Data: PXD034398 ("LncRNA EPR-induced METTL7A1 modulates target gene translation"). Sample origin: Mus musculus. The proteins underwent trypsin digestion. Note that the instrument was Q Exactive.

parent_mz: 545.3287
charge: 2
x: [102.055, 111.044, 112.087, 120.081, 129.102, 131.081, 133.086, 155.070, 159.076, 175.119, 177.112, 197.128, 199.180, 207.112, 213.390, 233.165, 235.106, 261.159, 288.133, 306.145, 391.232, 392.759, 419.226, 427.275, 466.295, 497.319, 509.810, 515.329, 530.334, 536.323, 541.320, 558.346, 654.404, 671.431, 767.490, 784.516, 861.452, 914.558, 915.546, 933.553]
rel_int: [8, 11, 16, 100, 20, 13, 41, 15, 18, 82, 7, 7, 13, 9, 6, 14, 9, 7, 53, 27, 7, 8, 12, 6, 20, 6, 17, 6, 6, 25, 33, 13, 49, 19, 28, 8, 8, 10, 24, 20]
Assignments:
175.119,y1
558.346,y4
671.431,y5
784.516,y6
392.759,y6^2+
466.295,y7^2+
509.810,y8^2+
159.076,b2
306.145,b3
419.226,b4
915.546,b8
427.275,y3-17
541.320,y4-17
654.404,y5-17
767.490,y6-17
914.558,y7-17
288.133,b3-18
131.081,a2
391.232,a4
536.323,prec-18^2+
207.112,int(SF-28)
233.165,int(FL-28)
235.106,int(SF)
261.159,int(FL)
497.319,int(LNLR)
112.087,Imm-R-17
120.081,Imm-F
ID: ASFLLNLRR
How sure: 99%
Chemical formula: C49H84N16O12
Calculated monoisotopic mass: 1088.6455 Da
Precursor mass error: -2.4 ppm
Matched intensity: 79%
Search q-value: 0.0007
Protein: Unconventional myosin-Ic (Myo1c, Q9WTI7)
Location: 814-822
Organism: Mus musculus
Measured neutral mass: 1088.643 Da